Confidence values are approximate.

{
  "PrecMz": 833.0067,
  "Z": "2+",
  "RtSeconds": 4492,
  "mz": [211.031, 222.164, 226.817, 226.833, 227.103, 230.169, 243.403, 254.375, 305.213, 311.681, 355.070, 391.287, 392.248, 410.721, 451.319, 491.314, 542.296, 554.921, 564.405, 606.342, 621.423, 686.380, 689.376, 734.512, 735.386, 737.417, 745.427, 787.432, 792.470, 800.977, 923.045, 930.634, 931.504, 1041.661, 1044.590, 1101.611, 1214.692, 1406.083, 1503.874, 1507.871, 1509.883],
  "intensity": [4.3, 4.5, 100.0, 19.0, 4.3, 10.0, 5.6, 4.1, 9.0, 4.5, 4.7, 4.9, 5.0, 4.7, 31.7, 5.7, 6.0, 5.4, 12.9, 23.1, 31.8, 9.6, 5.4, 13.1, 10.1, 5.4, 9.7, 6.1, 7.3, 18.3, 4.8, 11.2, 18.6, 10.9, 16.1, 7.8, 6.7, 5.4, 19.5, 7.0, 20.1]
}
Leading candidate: [TMTpro]-SVDT[Formyl]PVIGLK[TMTpro]
Confidence: 0.90
Monoisotopic mass: 1664.0006 Da; Precursor mass error: -1.0 ppm; Share of listed intensity explained: 42%; Backbone bonds with an ion: 8 of 9; Measured neutral mass: 1663.999 Da; Order taken from the database: P5-V6
Ion assignments: tag ion at 305.213, b1 at 392.248, y1 at 451.319, b2 at 491.314, y2 at 564.405, b3 at 606.342, y3 at 621.423, y4 at 734.512, b4 at 735.386, y6 at 930.634, b6 at 931.504, y7-H2O at 1041.661, b7 at 1044.590, b8 at 1101.611, b9 at 1214.692

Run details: Peptides were generated by digestion with trypsin. Mass spectrometer used: Orbitrap Fusion Lumos.